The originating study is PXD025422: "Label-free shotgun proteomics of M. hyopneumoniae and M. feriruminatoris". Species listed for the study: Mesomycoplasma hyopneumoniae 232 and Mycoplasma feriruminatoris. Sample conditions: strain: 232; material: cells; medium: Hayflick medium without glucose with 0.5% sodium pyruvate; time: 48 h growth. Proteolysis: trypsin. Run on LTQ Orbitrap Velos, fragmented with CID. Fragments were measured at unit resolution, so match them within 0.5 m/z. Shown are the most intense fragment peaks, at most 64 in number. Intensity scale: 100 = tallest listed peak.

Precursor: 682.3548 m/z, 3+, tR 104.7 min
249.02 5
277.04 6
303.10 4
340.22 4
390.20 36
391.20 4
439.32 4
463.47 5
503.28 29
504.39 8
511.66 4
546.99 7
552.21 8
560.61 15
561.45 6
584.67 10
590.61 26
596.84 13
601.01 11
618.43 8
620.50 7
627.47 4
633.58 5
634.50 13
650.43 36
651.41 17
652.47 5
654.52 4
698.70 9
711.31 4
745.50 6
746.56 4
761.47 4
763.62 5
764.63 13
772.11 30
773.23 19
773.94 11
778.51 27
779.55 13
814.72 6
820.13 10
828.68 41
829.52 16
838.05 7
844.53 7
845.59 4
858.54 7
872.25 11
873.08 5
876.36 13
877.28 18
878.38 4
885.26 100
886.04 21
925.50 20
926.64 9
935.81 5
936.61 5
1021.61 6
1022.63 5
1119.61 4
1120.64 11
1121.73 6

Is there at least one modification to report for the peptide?
No modification to report.

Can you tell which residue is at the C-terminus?
That is arginine (R).

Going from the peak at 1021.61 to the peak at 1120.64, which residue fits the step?
The difference is 99.03, which corresponds to valine (V), residue mass 99.07.

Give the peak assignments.
y3 +SQR 390.20, y4 +I 503.28, y5 +F 650.43, y6 +Q 778.51, y7 +F 925.50, y14^2 885.26, y14^3 590.61, b2 +FE 277.04, b7 858.54, b8 +Y 1021.61, b9 +V 1120.64, b10^2 +F 634.50, b11^2 +Q 698.70, b12^2 +F 772.11, b13^2 +I 828.68, b14^2 +S 872.25, y6-NH3 761.47, y3 iso1 391.20, y4 iso1 504.39, y5 iso1 651.41, y7 iso1 926.64, b9 iso1 1121.73

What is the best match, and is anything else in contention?
FEPNKLEYVFQFISQR (very high, 99%)

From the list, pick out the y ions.
y3, y4, y5, y6, y7 and y14.

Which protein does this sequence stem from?
Type III restriction-modification system: methylase (mhp329, Q600X4, Mesomycoplasma hyopneumoniae), residues 37 to 52 (not unique: other genes encoding it, 1).